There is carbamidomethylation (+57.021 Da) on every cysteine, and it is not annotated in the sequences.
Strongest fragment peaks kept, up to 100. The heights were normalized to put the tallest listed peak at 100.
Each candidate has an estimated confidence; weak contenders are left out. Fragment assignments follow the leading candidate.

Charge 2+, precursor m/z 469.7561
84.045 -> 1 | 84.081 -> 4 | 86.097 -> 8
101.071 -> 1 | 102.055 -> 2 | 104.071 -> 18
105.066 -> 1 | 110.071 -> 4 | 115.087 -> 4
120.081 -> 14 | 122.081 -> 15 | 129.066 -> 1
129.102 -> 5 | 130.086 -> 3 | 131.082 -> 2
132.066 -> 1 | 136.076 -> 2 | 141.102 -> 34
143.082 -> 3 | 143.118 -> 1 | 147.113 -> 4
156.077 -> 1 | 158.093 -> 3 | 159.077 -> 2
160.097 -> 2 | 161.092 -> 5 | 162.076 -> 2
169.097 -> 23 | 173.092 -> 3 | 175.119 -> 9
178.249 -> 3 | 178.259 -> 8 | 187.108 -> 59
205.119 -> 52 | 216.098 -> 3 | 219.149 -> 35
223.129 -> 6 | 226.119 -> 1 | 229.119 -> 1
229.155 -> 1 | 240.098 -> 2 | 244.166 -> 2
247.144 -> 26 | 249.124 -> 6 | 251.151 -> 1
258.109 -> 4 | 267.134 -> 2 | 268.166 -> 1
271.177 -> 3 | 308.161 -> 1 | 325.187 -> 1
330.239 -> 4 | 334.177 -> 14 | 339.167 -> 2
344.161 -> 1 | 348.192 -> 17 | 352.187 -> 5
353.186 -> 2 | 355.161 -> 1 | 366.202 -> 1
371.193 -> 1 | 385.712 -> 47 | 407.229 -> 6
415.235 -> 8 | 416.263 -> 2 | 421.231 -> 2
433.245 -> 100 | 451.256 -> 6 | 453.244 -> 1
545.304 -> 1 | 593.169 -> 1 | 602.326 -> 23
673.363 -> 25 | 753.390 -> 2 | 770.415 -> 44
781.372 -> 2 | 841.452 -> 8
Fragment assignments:
  175.119 y1
  416.263 y3
  545.304 y4
  602.326 y5
  673.363 y6
  770.415 y7
  385.712 y7^2
  841.452 y8
  421.231 y8^2
  169.097 b2
  158.093 y1-NH3
  271.177 y2-NH3
  753.390 y7-NH3
  141.102 a2
  226.119 int. PAG
  240.098 int. AGE-H2O
  258.109 int. AGE
  355.161 int. PAGE
  371.193 int. EQL
  84.045 immonium E-H2O
  86.097 immonium L/I
  101.071 immonium Q
  102.055 immonium E
Candidate sequences:
* PAPAGEQLR - 0.99
Modifications: none; Molecular formula: C40H67N13O13; Intensity explained: 34%; Bond coverage: 7 of 8; Source protein: Nucleolar protein 6 (NOL6, Q9H6R4); Residues: 3-11; Cleavage: one end was not made by the enzyme; Order not shown by the fragments: Q7-L8

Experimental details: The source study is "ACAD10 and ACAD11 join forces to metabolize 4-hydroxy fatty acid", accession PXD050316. The biological material was derived from Homo sapiens. Experimental condition: material: cell lysate affinity pull-down; extract: anti-HA pull-down. The digest was prepared with trypsin. Instrument: Orbitrap Fusion Lumos; fragmentation: HCD.